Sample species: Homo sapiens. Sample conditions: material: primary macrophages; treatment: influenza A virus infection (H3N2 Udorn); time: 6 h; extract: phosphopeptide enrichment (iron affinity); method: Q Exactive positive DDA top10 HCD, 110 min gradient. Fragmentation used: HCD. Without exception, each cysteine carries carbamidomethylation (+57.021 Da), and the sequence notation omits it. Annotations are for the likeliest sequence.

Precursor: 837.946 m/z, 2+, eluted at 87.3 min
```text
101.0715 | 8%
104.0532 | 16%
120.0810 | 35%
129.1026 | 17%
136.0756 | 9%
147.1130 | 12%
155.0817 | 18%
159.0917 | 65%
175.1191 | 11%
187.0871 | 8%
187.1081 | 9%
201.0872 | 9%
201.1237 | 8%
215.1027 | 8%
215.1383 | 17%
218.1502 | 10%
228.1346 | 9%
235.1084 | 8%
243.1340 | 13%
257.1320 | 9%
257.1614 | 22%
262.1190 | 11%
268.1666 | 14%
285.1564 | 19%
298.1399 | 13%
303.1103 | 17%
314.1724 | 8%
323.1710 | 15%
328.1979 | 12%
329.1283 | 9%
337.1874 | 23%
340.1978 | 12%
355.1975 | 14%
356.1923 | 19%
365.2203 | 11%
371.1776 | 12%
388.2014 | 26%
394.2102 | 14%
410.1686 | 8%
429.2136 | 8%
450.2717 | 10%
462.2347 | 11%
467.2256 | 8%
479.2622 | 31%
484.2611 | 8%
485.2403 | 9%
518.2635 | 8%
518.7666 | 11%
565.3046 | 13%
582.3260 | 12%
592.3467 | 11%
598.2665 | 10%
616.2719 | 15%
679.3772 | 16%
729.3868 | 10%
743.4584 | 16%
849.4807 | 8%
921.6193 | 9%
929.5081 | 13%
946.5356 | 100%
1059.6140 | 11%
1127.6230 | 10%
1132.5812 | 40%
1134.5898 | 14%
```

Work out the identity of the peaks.
| m/z | ion |
|---|---|
| 147.1130 | y1 |
| 218.1502 | y2 |
| 365.2203 | y3 |
| 479.2622 | y4 |
| 592.3467 | y5 |
| 679.3772 | y6 |
| 849.4807 | y8 |
| 946.5356 | y9 |
| 1059.6140 | y10 |
| 303.1103 | b4 |
| 616.2719 | b7 |
| 129.1026 | y1-18 |
| 201.1237 | y2-17 |
| 462.2347 | y4-17 |
| 929.5081 | y9-17 |
| 598.2665 | b7-18 |
| 228.1346 | int(GGL) |
| 268.1666 | int(IPG) |
| 285.1564 | int(GGGL) |
| 314.1724 | int(LAE) |
| 355.1975 | int(PGLS) |
| 582.3260 | int(PGLSIN) |
| 104.0532 | imm M |
| 120.0810 | imm F |

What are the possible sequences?
MGGGLAEIPGLSINFAK
Confidence: very strong
Lower-ranked matches: -

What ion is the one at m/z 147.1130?
The m/z 147.1130 peak is y1, meaning the last residue (K), charge 1+.

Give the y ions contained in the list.
y1, y2, y3, y4, y5, y6, y8, y9 and y10.

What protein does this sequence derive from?
Peroxisomal multifunctional enzyme type 2 (HSD17B4, P51659), residues 387 to 403.